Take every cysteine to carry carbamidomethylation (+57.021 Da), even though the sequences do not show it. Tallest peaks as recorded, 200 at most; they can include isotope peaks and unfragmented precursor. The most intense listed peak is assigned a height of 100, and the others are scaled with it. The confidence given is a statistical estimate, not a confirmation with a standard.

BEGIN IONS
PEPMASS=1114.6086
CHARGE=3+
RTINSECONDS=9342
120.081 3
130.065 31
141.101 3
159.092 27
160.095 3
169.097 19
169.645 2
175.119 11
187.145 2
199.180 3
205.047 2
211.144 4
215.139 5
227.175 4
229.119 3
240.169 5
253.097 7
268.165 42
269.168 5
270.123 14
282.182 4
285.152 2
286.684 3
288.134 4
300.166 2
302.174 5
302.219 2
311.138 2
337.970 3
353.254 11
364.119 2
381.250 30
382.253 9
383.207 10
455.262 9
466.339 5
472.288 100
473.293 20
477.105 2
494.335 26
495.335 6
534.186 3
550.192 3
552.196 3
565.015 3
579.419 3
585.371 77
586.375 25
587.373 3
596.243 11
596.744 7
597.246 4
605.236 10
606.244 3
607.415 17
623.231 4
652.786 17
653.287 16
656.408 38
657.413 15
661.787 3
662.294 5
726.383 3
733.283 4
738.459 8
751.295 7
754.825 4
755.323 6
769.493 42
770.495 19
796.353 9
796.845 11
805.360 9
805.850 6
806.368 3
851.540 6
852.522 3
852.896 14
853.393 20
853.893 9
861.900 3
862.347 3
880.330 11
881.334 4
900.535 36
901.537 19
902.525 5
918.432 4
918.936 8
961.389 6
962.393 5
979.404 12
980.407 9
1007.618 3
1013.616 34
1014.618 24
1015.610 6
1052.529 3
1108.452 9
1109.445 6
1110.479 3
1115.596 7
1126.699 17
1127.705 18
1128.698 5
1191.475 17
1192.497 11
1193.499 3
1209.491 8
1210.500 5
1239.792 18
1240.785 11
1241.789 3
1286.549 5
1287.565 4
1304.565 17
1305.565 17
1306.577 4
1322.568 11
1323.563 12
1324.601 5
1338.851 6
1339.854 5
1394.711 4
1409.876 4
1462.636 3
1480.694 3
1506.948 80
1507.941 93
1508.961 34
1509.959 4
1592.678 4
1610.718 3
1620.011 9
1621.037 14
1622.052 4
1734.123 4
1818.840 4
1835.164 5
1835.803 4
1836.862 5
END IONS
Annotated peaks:
  175.119 y1 +R
  472.288 y4 +PSL
  585.371 y5 +L
  656.408 y6 +A
  769.493 y7 +I
  900.535 y8 +M
  1013.616 y9 +I
  1126.699 y10 +L
  1239.792 y11 +I
  1338.851 y12 +V
  1409.876 y13 +A
  1506.948 y14 +P
  1620.011 y15 +L
  552.196 b5
  623.231 b6 +A
  751.295 b7 +Q
  880.330 b8 +E
  979.404 b9 +V
  1108.452 b10 +E
  1209.491 b11 +T
  1322.568 b12 +I
  455.262 y4-17
  534.186 b5-18
  733.283 b7-18
  961.389 b9-18
  1191.475 b11-18
  1304.565 b12-18
  1592.678 b14-17
  1818.840 b16-17
  141.101 int(PA-28)
  169.097 int(PA)
  187.145 int(TI-28)
  199.180 int(IL-28)
  211.144 int(LP)
  215.139 int(TI)
  227.175 int(IL)
  229.119 int(EV)
  268.165 int(PAV)
  270.123 int(WT-18)
  282.182 int(LPA)
  288.134 int(WT)
  364.119 int(TM[+15.9949]D)
  381.250 int(LPAV)
  494.335 int(PAVIL)
  607.415 int(PAVILI)
  159.092 imm W
  160.095 imm W M+1
  269.168 int(PAV) M+1
  382.253 int(LPAV) M+1
  473.293 y4 M+1
  495.335 int(PAVIL) M+1
  586.375 y5 M+1
  587.373 y5 M+2
  657.413 y6 M+1
  770.495 y7 M+1
  881.334 b8 M+1
  901.537 y8 M+1
  962.393 b9-18 M+1
  980.407 b9 M+1
  1014.618 y9 M+1
  1127.705 y10 M+1
  1210.500 b11 M+1
  1305.565 b12-18 M+1
  1306.577 b12-18 M+2
  1323.563 b12 M+1
  1339.854 y12 M+1
  1507.941 y14 M+1
Candidate peptides: {"TSTM[+15.9949]DAQEVETIWTILPAVILIMIALPSLR": "very strong"}
Theoretical neutral mass: 3340.8026 Da
Backbone bonds with an ion: 21 of 29
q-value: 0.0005
Protein match: Cytochrome c oxidase subunit 2 (Mtco2, P00405)
Location: 53-82
Protein's organism: Mus musculus
Precursor neutral mass: 3340.804 Da
Termini: one end was not made by the enzyme

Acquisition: The sample material stems from Mus musculus. Conditions of this sample: genotype: wild type; material: heart; extract: integral membrane fraction (carbonate-extracted); time: adult. The digestion used trypsin.